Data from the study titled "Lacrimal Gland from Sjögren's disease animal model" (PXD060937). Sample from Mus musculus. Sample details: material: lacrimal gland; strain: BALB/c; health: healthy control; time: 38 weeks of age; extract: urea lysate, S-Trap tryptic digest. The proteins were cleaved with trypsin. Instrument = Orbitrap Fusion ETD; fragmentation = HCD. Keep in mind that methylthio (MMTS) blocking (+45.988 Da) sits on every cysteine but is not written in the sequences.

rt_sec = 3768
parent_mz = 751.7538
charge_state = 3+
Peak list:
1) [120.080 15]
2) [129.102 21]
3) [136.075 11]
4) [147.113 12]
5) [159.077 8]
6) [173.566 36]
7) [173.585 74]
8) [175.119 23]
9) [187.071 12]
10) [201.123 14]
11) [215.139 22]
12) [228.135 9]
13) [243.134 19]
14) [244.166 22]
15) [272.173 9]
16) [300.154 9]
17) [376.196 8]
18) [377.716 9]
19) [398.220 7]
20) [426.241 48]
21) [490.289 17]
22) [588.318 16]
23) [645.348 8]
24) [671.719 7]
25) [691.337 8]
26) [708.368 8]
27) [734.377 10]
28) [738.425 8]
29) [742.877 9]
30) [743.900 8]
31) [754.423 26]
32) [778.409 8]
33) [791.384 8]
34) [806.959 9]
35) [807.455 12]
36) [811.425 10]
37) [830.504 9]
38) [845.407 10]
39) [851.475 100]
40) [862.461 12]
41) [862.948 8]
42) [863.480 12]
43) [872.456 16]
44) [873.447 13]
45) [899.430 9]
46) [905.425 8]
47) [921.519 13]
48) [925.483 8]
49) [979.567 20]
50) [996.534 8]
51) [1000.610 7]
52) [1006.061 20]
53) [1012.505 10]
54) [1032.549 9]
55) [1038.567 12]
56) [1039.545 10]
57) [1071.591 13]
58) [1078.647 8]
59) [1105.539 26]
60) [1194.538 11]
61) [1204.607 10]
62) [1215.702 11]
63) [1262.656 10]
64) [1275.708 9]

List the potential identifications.
IEGLDIHFIHVKPPQLPSGR, probability 99%

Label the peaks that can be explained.
120.080 = F immonium, 159.077 = int EG-CO, 175.119 = y1, 187.071 = int EG, 215.139 = a2, 243.134 = b2, 300.154 = b3, 377.716 = y7 2+, 398.220 = y4-H2O, 426.241 = y8 2+, 490.289 = y9 2+, 588.318 = b10 2+, 738.425 = y13 2+, 754.423 = y7, 778.409 = b7, 806.959 = y14 2+, 807.455 = y14 2+ iso1, 851.475 = y8, 925.483 = b8, 979.567 = y9, 1006.061 = y18 2+, 1038.567 = b9, 1078.647 = y10, 1215.702 = y11